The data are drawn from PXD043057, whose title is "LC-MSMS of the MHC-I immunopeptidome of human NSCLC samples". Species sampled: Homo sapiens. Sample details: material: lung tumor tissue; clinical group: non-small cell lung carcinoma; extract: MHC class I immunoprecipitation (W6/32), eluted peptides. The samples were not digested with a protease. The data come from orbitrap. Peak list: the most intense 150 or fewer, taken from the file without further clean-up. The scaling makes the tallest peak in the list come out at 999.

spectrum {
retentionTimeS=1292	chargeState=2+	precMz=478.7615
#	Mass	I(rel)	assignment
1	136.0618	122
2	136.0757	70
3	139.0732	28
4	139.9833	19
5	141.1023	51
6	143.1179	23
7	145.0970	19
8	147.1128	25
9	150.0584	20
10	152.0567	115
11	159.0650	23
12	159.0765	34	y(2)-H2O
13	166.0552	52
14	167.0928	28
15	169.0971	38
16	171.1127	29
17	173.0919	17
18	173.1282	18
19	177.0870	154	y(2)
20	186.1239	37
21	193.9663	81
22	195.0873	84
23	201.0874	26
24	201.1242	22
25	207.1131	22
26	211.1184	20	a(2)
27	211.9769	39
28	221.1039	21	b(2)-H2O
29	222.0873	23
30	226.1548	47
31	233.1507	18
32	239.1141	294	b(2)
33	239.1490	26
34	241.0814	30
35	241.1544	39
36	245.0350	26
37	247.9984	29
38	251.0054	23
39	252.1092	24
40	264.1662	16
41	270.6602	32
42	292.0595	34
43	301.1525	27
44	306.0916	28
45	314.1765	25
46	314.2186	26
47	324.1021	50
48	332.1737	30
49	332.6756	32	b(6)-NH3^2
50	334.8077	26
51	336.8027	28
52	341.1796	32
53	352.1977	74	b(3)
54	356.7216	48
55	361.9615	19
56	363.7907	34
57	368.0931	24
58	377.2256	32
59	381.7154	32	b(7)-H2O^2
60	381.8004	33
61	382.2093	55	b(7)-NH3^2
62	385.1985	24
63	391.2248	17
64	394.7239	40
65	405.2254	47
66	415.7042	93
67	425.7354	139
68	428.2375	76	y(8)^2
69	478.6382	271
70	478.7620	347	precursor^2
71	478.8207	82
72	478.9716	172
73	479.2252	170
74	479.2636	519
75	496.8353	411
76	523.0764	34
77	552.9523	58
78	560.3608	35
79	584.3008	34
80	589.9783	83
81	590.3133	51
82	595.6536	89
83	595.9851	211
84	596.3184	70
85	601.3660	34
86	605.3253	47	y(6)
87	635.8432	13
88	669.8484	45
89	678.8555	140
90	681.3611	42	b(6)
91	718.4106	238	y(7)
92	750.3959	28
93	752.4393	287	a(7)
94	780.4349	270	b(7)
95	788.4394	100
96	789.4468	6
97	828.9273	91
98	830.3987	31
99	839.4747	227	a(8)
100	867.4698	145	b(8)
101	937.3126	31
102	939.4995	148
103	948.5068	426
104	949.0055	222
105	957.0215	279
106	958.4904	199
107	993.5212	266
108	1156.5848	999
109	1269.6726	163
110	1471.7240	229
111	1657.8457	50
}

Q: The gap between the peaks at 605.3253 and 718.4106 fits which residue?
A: The match is leucine or isoleucine (L/I): gap 113.0853, residue mass 113.0841.

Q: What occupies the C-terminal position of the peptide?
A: A, that is, alanine.

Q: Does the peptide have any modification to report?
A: Negative.

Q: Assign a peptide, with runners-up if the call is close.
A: THIKSNVSA
Match confidence: 0.99

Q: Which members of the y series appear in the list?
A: y2, y6, y7 and y8.

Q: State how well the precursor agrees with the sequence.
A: Error -0.3 ppm vs. calculated m/z 478.7616.

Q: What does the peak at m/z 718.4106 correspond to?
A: The peak at m/z 718.4106 is assigned to y(7), which represents the last 7 residues (IKSNVSA), charge 1+.

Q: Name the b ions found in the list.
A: b2, b3, b6, b7 and b8.